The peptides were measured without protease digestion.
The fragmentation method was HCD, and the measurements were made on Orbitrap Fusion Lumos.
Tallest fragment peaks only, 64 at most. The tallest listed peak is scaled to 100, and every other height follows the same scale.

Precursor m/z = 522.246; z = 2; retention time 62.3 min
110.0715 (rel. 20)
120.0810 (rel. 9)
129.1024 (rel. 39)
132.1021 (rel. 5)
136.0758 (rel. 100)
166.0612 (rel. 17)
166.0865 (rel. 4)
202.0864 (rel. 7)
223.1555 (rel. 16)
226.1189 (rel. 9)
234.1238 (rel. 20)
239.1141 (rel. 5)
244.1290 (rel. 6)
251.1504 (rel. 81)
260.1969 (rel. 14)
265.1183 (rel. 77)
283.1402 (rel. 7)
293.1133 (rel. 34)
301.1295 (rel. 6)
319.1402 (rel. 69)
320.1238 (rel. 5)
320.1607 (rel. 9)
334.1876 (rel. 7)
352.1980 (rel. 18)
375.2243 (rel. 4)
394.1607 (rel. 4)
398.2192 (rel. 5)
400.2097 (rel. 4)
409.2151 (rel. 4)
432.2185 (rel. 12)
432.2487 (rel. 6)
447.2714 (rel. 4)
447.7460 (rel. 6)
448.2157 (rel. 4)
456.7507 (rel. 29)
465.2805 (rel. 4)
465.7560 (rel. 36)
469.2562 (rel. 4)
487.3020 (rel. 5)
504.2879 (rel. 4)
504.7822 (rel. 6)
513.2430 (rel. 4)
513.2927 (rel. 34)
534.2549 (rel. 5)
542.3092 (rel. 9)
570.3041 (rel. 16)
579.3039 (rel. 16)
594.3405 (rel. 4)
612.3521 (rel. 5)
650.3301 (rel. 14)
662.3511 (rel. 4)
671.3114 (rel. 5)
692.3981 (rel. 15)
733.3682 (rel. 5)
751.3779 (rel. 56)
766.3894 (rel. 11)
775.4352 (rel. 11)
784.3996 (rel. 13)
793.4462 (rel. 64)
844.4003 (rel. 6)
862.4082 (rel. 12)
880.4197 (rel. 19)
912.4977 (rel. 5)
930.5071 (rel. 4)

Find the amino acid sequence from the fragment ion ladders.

The precursor sits at m/z 522.246 with charge 2+, so the neutral mass is 1042.477 Da.

With water plus a proton (19.018) as the starting point, the y ladder from the C-terminus reads:
y2 319.1402: +300.1224 = possibly H + Y, or N + W (order not shown)
y(n) 650.3301: +331.1899 = a gap (residues unknown)
y(n) 751.3779: +101.0478 = T
y(n) 880.4197: +129.0418 = E
From the last y ion up to MH+: 163.07 = Y

From the N-terminus, the b series, with one proton (1.007) as its origin:
b2 293.1133: +292.1060 = possibly E + Y (order not shown)
b3 394.1607: +101.0474 = T
b(n) 862.4082: +468.2475 = a gap (residues unknown)
Difference between MH+ less water and the last b ion: 163.07 = Y

Between the cleavages of b 862.4082 and y 319.1402, by the precursor mass: 137.06 = H

Partial sequence: YET{331.1899}HY.

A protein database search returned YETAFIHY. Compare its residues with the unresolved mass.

AFI accounts for the 331.1899 gap (calc. 331.190).
The whole peptide comes to 1042.476 Da, against 1042.477 measured.

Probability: 0.99
Peak annotations:
110.0715 H immonium
120.0810 F immonium
136.0758 Y immonium
265.1183 a2
293.1133 b2
301.1295 y2-H2O
319.1402 y2
320.1607 internal-TAF
394.1607 b3
398.2192 internal-FIH
469.2562 internal-AFIH
513.2430 prec-H2O 2+
650.3301 y5
733.3682 y6-H2O
751.3779 y6
844.4003 b7-H2O
862.4082 b7
880.4197 y7
Probable co-eluting peptide: LHTLFGDKL (2+, m/z 522.30): y1 132.1021, b2 251.1504, y2 260.1969, b3 352.1980, y3 375.2243, y4 432.2487, b4 465.2805, b5 612.3521, y6 692.3981, b7 784.3996, y7 793.4462, b8 912.4977, y8 930.5071